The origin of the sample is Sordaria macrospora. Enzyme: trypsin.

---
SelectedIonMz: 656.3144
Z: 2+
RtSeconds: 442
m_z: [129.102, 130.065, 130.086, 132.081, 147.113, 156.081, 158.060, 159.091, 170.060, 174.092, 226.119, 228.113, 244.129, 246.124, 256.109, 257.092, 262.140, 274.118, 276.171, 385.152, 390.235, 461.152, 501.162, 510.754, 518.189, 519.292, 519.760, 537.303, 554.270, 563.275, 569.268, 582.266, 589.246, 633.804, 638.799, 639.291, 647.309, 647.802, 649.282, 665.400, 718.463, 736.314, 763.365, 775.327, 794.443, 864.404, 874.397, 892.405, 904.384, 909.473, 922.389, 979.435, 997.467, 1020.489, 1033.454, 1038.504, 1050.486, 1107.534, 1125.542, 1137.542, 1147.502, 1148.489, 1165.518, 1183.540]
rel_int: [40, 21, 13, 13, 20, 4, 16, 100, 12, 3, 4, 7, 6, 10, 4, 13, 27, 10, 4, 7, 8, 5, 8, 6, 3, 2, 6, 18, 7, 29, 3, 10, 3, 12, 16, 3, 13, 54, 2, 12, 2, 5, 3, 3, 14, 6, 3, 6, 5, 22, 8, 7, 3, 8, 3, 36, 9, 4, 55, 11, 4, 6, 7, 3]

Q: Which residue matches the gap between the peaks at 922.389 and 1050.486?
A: Difference 128.097, in line with lysine (K) (residue mass 128.095).

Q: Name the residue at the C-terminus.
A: Lysine, K.

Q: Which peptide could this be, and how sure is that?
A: WSEDEKFKDK
Confidence: confident

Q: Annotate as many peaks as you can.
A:
  129.10 y1-H2O
  130.09 y1-NH3
  147.11 y1
  159.09 immonium W
  244.13 y2-H2O
  246.12 a2
  256.11 b2-H2O
  262.14 y2
  274.12 b2
  276.17 int(KF)
  385.15 b3-H2O
  390.24 y3
  461.15 int(SEDE)
  510.75 y8-H2O 2+
  518.19 b4
  519.29 y4-H2O
  519.76 y8 2+
  537.30 y4
  554.27 y9-H2O 2+
  563.28 y9 2+
  647.31 p-H2O 2+
  647.80 p-NH3 2+
  665.40 y5
  775.33 b6
  794.44 y6
  904.38 b7-H2O
  909.47 y7
  922.39 b7
  1033.45 b8-NH3
  1038.50 y8
  1050.49 b8
  1107.53 y9-H2O
  1125.54 y9
  1147.50 b9-H2O
  1148.49 b9-NH3
  1165.52 b9